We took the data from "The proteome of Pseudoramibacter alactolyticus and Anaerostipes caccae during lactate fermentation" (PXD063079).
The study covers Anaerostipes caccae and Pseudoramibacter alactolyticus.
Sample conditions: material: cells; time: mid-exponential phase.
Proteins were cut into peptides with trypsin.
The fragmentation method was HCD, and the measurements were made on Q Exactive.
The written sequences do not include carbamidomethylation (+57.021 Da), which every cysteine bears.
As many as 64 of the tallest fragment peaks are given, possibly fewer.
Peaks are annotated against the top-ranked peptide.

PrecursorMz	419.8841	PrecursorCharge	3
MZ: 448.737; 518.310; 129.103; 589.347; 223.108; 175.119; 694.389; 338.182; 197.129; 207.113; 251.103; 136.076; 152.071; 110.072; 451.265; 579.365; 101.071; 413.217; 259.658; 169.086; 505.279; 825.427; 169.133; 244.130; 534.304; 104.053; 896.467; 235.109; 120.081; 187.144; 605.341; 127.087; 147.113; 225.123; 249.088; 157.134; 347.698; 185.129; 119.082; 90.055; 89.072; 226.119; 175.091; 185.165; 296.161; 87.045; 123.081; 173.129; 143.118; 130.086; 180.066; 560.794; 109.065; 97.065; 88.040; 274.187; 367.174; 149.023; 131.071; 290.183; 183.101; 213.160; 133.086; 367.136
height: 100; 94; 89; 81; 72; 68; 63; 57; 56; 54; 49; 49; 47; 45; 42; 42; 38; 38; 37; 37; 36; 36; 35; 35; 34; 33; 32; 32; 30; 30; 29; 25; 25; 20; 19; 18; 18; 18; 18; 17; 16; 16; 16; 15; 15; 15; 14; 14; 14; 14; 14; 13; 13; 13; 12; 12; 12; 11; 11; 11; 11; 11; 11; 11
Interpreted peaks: 175.12: y(1) +R | 338.18: y(2) +Y | 451.27: y(3) +I | 579.37: y(4) +K | 290.18: y(4)^2 | 694.39: y(5) +D | 347.70: y(5)^2 | 825.43: y(6) +M | 413.22: y(6)^2 | 896.47: y(7) +A | 448.74: y(7)^2 | 505.28: y(8)^2 +L | 249.09: b(2) +M[Oxidation]T | 88.04: imm. D | 104.05: imm. M | 136.08: imm. Y
First choice: M[Oxidation]TLAMDKIYR
Certainty: firm
Formula: C54H92N14O16S2
Calculated mass: 1256.6257 Da
Mass error: +3.8 ppm
Intensity explained: 33%
Cleavages seen: 8 of 9
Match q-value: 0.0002
Neutral mass: 1256.630 Da